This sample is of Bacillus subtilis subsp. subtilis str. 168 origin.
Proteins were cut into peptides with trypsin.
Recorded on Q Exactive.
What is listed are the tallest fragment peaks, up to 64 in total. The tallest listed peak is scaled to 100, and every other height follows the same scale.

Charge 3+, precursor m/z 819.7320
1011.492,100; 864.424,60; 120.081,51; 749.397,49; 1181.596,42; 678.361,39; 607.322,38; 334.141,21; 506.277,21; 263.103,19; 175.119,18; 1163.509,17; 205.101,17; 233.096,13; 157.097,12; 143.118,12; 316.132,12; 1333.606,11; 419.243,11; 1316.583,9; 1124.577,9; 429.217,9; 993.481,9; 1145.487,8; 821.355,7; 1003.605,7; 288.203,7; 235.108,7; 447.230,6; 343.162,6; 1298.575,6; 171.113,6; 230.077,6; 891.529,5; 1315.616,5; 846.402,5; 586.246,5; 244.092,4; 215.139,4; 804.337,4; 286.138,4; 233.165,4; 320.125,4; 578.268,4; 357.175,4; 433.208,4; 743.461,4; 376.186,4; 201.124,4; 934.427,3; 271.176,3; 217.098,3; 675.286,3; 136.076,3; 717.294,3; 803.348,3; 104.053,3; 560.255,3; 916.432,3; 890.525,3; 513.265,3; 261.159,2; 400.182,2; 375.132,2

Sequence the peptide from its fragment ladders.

Precursor record: m/z 819.7320 | charge 3+ | neutral mass 2456.174 Da.

Series: y; read from: C-terminus; start: water plus a proton (19.018):
y1 175.119: +156.101 = R
y2 288.203: +113.084 = L/I
y3 419.243: +131.040 = M
y4 506.277: +87.034 = S
y5 607.322: +101.045 = T
y6 678.361: +71.039 = A
y7 749.397: +71.036 = A
y8 864.424: +115.027 = D
y9 1011.492: +147.068 = F
y10 1124.577: +113.085 = L/I
y11 1181.596: +57.019 = G
Going from the last y ion to the whole peptide (MH+): 1275.59 = a gap of unknown composition

Here is the b series, read from the N-terminus and starting from a proton (1.007):
b2 233.096: +232.089 = a gap that fits M + T (order open)
b3 334.141: +101.045 = T
b4 447.230: +113.089 = L/I
b5 578.268: +131.038 = M
b7 821.355: +243.087 = a gap that fits D + Q, or E + N, or G + W (order open)
b? 1163.509: +342.154 = a gap of unknown composition
b? 1333.606: +170.097 = a gap that fits A + V, or G + L/I (order open)

Between the cleavages of b 1163.509 and y 1181.596, by the precursor mass: 113.08 = L/I

Result: {232.089}TLM{243.087}{342.154}LGLFDAATSMLR, incomplete where a mass is shown. Read L as L or I.

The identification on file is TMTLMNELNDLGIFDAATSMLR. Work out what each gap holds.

Gap 232.089 -> TM (232.088)
Gap 243.087 -> NE (243.086)
Gap 342.154 -> LND (342.154)
Calculated mass 2456.175 Da; observed 2456.174 Da.

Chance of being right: 0.99
Labelled peaks: y9 = 1011.492 | y8 = 864.424 | immonium F = 120.081 | y7 = 749.397 | y11 = 1181.596 | y6 = 678.361 | y5 = 607.322 | b3 = 334.141 | y4 = 506.277 | internal FD = 263.103 | y1 = 175.119 | b10 = 1163.509 | a2 = 205.101 | b2 = 233.096 | internal LG-28 = 143.118 | b3-18 = 316.132 | b12 = 1333.606 | y3 = 419.243 | b12-17 = 1316.583 | y10 = 1124.577 | b4-18 = 429.217 | y9-18 = 993.481 | b10-18 = 1145.487 | b7 = 821.355 | y2 = 288.203 | internal FD-28 = 235.108 | b4 = 447.230 | internal LND = 343.162 | internal LG = 171.113 | internal ND = 230.077 | internal NE = 244.092 | internal TL = 215.139 | internal DLG = 286.138 | internal IF-28 = 233.165 | internal TSM = 320.125 | b5 = 578.268 | internal NEL = 357.175 | internal GIFD = 433.208 | internal IFD = 376.186 | y2-17 = 271.176 | b6-17 = 675.286 | b7-18 = 803.348 | immonium M = 104.053 | b5-18 = 560.255 | b8-18 = 916.432 | internal IF = 261.159 | internal NDLG = 400.182 | internal MNE = 375.132